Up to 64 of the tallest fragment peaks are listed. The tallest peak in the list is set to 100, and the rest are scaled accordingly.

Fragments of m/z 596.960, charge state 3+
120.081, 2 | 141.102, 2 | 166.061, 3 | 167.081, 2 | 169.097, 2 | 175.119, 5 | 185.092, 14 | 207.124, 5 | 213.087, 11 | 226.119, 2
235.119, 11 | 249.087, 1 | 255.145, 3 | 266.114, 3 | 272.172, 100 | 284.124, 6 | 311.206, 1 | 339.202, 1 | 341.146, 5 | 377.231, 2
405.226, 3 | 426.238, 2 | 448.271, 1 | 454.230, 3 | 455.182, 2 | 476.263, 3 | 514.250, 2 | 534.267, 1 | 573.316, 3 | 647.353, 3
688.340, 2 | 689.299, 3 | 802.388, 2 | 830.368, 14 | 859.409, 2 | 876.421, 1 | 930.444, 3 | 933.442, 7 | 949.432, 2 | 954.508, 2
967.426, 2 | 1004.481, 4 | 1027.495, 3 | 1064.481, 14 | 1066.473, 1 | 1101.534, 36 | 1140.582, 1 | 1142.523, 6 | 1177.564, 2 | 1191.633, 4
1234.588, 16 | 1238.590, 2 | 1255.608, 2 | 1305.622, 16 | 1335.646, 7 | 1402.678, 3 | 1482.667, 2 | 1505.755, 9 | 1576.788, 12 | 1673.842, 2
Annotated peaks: 120.08 is immonium F; 141.10 is internal PA-CO; 169.10 is internal PA; 175.12 is y1; 185.09 is a2; 207.12 is internal PH-CO; 213.09 is b2; 226.12 is internal PAG; 235.12 is internal PH; 255.15 is y2-NH3; 266.11 is b3-H2O; 272.17 is y2; 284.12 is b3; 339.20 is internal PAGL; 341.15 is b4; 405.23 is internal GLPH; 426.24 is a5; 454.23 is b5; 514.25 is b12++; 534.27 is y4; 573.32 is internal PAGLPH; 647.35 is y5; 688.34 is b7; 876.42 is y8; 933.44 is y9; 1004.48 is y10; 1027.50 is b12; 1101.53 is y11; 1142.52 is b13; 1238.59 is y12; 1255.61 is b14; 1335.65 is y13; 1402.68 is b15; 1505.76 is y15; 1576.79 is y16; 1673.84 is y17
Proposed peptides:
1. DPAGLPHPAGGGDLFDPR: high
PTMs: none | Chemical formula: C79H117N23O25 | Share of listed intensity explained: 74% | Cleavages seen: 16 of 17 | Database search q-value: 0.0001 | Source protein: Bifunctional 3'-phosphoadenosine 5'-phosphosulfate synthase isoform X1 (LOC113502400, A0A7E5WGC3) | Position in protein: 535-552 | Precursor neutral mass: 1787.858 Da | Stretches of unproven order: none

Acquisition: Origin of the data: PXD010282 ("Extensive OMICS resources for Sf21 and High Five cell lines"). Species listed for the study: Spodoptera frugiperda and Trichoplusia ni. Sample conditions: strain: High Five; material: cells; extract: tryptic peptides, high pH reversed-phase prefractionated; method: MaxQuant Andromeda peak list, HCD FTMS. The peptides result from digestion with trypsin. Fragment m/z values are singly charged equivalents where a charge could be assigned, and as recorded otherwise.